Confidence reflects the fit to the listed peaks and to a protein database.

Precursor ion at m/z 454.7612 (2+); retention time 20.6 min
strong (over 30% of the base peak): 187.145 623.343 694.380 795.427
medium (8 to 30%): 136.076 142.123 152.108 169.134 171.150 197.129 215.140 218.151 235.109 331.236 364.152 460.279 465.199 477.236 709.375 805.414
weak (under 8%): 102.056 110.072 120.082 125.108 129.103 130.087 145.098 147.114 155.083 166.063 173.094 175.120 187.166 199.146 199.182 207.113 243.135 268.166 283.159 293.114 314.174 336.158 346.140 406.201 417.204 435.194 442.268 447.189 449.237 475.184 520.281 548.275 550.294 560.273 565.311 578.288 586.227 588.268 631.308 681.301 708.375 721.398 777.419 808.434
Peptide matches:
#1 LTAYELAK (99%)
Formula: C42H69N9O13 | Calculated mass: 907.5015 Da | Mass error: +7.0 ppm | Intensity explained: 75% | Cleavages seen: 7 of 7 | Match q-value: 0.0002 | Neutral mass: 907.508 Da | Order not shown by the fragments: none
Interpreted peaks: y6 = 694.38 | y7 = 795.43 | a2 = 187.15 | y5 = 623.34 | b2 = 215.14 | AYE internal = 364.15 | y3 = 331.24 | b2-H2O = 197.13 | y4 = 460.28 | y2 = 218.15 | AY internal = 235.11 | AYEL internal = 477.24 | immonium Y = 136.08 | TAYE internal = 465.20 | y1-H2O = 129.10 | YE internal = 293.11 | y1 = 147.11 | YEL internal = 406.20 | b3-H2O = 268.17 | AY-CO internal = 207.11 | TA-CO internal = 145.10 | y7-H2O = 777.42 | y1-NH3 = 130.09 | b5 = 578.29 | y4-H2O = 442.27 | b5-H2O = 560.27 | TA internal = 173.09 | TAY internal = 336.16 | TA-H2O internal = 155.08 | AYE-H2O internal = 346.14 | ELA internal = 314.17 | b4 = 449.24 | EL internal = 243.14 | immonium E = 102.06

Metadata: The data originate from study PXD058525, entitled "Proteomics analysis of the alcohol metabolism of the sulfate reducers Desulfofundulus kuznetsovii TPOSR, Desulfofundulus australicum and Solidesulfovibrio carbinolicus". Experimental condition: material: cells; genotype: wild type; treatment: electron donor: methanol; dose: 20 mM; medium: sulfate basal medium with cobalt and vitamin B12; time: mid-exponential phase. The peptides result from digestion with trypsin. The instrument in this experiment was Orbitrap Exploris 480; ions were fragmented by HCD.